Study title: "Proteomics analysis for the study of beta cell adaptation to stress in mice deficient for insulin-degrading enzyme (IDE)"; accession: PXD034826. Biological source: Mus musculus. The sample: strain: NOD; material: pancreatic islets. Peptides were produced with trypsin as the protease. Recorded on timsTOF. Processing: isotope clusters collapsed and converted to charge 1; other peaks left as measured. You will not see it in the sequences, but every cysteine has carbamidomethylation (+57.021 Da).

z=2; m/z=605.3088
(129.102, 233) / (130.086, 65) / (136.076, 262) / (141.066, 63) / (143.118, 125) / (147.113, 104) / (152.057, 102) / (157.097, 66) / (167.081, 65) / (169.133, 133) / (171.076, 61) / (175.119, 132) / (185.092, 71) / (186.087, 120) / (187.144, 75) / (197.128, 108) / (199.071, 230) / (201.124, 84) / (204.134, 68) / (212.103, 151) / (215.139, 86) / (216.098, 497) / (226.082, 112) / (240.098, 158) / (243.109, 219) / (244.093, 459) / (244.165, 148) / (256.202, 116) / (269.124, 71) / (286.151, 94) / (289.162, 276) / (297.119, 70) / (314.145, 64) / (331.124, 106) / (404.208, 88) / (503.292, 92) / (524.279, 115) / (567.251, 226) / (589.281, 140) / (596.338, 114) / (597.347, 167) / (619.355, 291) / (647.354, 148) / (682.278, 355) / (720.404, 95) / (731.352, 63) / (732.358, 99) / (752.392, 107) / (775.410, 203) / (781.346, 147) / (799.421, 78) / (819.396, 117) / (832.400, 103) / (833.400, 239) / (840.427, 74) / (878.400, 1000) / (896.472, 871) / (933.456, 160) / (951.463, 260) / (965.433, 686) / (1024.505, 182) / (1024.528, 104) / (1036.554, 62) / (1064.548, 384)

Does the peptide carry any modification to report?
No modifications to list.

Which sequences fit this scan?
1) GQGAPPLPESEK (99%)

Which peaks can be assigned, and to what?
* 129.102 = y1-H2O
* 130.086 = y1-NH3
* 147.113 = y1
* 186.087 = b2
* 226.082 = b3-NH3
* 243.109 = b3
* 286.151 = a4
* 297.119 = b4-NH3
* 314.145 = b4
* 589.281 = y5
* 799.421 = y7
* 896.472 = y8
* 1024.528 = y10

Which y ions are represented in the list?
y1, y5, y7, y8 and y10.

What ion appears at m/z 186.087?
m/z 186.087 is due to b2, that is, the first 2 residues (GQ), charge 1+.